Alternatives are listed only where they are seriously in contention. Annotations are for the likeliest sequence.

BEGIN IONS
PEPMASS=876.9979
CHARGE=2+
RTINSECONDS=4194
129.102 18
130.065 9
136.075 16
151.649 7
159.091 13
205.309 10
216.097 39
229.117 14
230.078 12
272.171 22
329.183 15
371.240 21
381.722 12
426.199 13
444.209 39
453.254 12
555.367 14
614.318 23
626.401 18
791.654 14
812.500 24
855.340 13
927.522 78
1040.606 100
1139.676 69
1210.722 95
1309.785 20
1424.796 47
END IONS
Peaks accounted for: y2 (272.171) | y3 (371.240) | y5 (555.367) | y6 (626.401) | y8 (812.500) | y9 (927.522) | y10 (1040.606) | y11 (1139.676) | y12 (1210.722) | y13 (1309.785) | y14 (1424.796) | b3 (216.097) | b4 (329.183) | b5 (444.209) | b7 (614.318) | b5-H2O (426.199) | internal ID (229.117)
Best candidate: SGAIDVAVIDSVAALVPR
Reliability: 0.99
Molecular formula: C77H133N21O25
Calculated mass: 1751.9781 Da
Precursor mass error: +1.8 ppm
Share of listed intensity explained: 83%
Backbone bonds with an ion: 12 of 17
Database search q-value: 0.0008
Protein match: Protein RecA (recA, E6MFG7)
Location: 149-166
Species: Pseudoramibacter alactolyticus

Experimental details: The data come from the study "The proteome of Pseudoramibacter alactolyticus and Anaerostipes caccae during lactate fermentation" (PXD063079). The study's record names Anaerostipes caccae and Pseudoramibacter alactolyticus. Sample details: material: cells; time: mid-exponential phase. Proteins were proteolysed with trypsin. Precursors were fragmented using HCD; instrument: Q Exactive.